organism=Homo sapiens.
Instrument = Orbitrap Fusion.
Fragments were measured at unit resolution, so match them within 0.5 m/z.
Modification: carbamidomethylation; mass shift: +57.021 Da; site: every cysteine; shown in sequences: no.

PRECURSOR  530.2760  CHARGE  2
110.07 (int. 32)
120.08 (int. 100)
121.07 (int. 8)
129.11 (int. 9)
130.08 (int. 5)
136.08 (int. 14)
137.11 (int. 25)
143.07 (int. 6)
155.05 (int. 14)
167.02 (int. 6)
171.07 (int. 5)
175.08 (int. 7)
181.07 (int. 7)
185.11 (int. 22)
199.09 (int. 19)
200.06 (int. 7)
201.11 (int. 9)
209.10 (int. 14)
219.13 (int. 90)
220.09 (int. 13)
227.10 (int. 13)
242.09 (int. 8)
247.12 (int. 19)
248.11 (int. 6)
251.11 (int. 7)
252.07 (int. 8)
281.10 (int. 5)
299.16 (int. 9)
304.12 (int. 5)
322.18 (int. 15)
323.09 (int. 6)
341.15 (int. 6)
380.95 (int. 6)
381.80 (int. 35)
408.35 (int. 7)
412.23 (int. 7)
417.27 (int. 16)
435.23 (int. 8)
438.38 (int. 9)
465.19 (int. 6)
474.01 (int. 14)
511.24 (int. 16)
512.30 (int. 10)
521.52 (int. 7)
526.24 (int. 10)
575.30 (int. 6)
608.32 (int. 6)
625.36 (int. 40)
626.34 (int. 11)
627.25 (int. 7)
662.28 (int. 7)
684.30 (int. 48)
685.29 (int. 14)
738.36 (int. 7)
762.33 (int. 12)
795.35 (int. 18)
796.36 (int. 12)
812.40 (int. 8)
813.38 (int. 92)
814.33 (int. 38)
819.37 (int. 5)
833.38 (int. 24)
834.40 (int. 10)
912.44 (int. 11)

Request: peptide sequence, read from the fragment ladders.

The precursor's neutral mass is 1058.537 Da, given m/z 530.2760 and charge 2+.

y ladder, read from the C-terminal end, beginning with water plus a proton (19.018):
y ion 185.11: +166.09 = a gap (residues unknown)
y ion 299.16: +114.05 = N
y ion 412.23: +113.07 = L/I
y ion 526.24: +114.01 = N
y ion 684.30: +158.06 = maybe A + S, or G + T; order not shown
y ion 813.38: +129.08 = E
y ion 912.44: +99.06 = V
From the last y ion to the whole peptide (MH+): 147.10 = F

The steps fix FVE[gap 158.06]NLN[gap 166.09], where a mass stands for residues that they leave open. L = Leu or Ile.

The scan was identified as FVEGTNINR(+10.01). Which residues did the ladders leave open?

158.06 = GT (calculated 158.069)
166.09 = R(+10.01) (calculated 166.109)
Peptide mass: 1058.538 Da (calculated).

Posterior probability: 99%
What each peak is: 185.11 is y1 +R(+10.01), 299.16 is y2 +N, 412.23 is y3 +I, 526.24 is y4 +N, 684.30 is y6 +GT, 813.38 is y7 +E, 912.44 is y8 +V, 247.12 is b2 +FV, 167.02 is y1-H2O, 281.10 is y2-H2O, 795.35 is y7-H2O, 219.13 is a2, 685.29 is y6 M+1, 814.33 is y7 M+1